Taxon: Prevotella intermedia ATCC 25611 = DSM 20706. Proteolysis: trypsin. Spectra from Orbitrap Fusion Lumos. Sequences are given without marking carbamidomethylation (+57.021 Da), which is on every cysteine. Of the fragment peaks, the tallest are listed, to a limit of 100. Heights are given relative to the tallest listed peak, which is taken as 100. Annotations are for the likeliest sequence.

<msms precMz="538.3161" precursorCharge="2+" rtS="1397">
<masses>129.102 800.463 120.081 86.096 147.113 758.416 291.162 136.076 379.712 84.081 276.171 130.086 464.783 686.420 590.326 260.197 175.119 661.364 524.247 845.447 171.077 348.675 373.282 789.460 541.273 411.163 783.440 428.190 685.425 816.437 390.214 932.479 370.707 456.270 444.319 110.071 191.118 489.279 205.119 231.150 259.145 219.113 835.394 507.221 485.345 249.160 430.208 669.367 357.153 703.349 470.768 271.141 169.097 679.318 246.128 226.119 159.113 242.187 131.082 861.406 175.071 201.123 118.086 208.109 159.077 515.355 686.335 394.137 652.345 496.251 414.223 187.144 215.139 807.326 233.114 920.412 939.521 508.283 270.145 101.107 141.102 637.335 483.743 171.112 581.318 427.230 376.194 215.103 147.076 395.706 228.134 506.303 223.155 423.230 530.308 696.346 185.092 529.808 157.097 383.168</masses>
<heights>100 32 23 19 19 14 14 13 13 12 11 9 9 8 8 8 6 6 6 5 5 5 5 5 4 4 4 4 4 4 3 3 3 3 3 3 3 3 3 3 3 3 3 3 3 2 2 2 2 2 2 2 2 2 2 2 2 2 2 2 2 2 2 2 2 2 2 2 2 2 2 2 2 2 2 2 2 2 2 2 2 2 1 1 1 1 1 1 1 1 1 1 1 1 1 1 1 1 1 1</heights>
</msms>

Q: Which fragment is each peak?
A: 147.113 is y1, 260.197 is y2, 373.282 is y3, 444.319 is y4, 515.355 is y5, 686.420 is y7, 800.463 is y8, 464.783 is y9++, 276.171 is b2, 390.214 is b3, 703.349 is b7, 816.437 is b8, 129.102 is y1-H2O, 130.086 is y1-NH3, 242.187 is y2-H2O, 783.440 is y8-NH3, 456.270 is y9-NH3++, 259.145 is b2-NH3, 430.208 is b4-NH3, 529.808 is precursor-NH3++, 357.153 is int(NGNA), 84.081 is imm. K-NH3, 86.096 is imm. L/I, 101.107 is imm. K, 120.081 is imm. F, 530.308 is precursor-NH3++ iso1

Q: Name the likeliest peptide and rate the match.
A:
1. FKNGNAALIK	0.99

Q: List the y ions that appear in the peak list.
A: y1, y2, y3, y4, y5, y7, y8 and y9.

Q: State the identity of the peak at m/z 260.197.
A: The ion y2 gives the peak at m/z 260.197; it corresponds to the last 2 residues (IK), charge 1+.

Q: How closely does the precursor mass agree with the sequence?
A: The theoretical m/z is 538.3166, which gives an error of -0.9 ppm.